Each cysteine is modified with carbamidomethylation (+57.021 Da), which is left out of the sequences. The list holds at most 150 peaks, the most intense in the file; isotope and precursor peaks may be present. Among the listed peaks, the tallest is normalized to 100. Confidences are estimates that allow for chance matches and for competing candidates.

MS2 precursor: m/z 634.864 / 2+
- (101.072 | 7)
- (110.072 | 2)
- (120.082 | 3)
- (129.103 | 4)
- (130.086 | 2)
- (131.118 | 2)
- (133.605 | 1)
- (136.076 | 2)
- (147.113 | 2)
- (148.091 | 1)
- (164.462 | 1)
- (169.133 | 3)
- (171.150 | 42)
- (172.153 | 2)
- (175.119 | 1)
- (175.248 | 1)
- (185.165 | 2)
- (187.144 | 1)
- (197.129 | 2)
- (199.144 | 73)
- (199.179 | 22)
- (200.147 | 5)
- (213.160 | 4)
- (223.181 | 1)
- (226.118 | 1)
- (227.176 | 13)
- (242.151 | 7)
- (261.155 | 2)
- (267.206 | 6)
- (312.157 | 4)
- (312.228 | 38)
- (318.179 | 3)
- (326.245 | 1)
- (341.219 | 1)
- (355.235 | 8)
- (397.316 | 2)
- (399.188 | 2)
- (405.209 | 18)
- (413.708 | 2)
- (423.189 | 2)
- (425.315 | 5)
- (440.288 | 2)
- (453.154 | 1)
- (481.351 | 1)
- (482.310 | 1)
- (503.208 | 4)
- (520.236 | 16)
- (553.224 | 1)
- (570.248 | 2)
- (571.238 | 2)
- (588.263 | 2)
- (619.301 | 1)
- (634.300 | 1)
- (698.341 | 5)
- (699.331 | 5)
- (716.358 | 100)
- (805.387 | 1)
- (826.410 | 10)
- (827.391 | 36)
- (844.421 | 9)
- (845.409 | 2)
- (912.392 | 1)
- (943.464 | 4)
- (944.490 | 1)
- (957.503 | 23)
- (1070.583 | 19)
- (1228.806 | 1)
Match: VVIIQPVDSGNK
Assignment confidence: 99%
Modified residues: none
Elemental formula: C56H97N15O18
Calculated mass: 1267.7136 Da
Explained intensity: 91%
Taxon: Verticillium dahliae
Observed mass: 1267.713 Da
Ion assignments: 101.072: immonium Q, 129.103: y1-H2O, 130.086: y1-NH3, 147.113: y1, 169.133: PV-CO internal, 171.150: a2, 172.153: a2 13C, 185.165: VI-CO internal, 197.129: PV internal, 199.144: b2, 199.179: II-CO internal, 200.147: b2 13C, 213.160: VI internal, 226.118: QP internal, 227.176: II internal, 242.151: IQ internal, 261.155: y2, 312.157: PVD internal, 312.228: b3, 318.179: y3, 326.245: VII internal, 355.235: IIQ internal, 397.316: a4, 399.188: PVDS internal, 405.209: y4, 413.708: y8-H2O^2, 425.315: b4, 503.208: y5-NH3, 520.236: y5, 619.301: y6, 698.341: y7-H2O, 699.331: y7-NH3, 716.358: y7, 826.410: y8-H2O, 827.391: y8-NH3, 844.421: y8, 957.503: y9, 1070.583: y10

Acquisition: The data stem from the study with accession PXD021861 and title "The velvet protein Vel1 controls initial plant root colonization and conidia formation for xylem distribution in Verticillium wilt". Source species: Verticillium dahliae JR2. The study characterises the four velvet proteins of the plant-pathogenic fungus Verticillium dahliae (Vel1, Vel2, Vel3, Vos1) in development, secondary metabolism and tomato infection. For the proteomics part, GFP-tagged velvet proteins were affinity-purified from vegetative mycelium with GFP-Trap beads and compared with free GFP and wild-type controls to find interaction partners. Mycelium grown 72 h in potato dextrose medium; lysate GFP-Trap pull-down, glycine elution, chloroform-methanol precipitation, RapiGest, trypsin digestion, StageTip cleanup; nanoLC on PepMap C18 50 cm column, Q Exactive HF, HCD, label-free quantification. Sample details: strain: JR2; material: mycelium; medium: potato dextrose medium; time: 72 h growth; extract: GFP-Trap affinity pull-down. The proteins were cleaved with trypsin. Run on Q Exactive HF. Processing: isotope clusters collapsed and converted to charge 1; other peaks left as measured.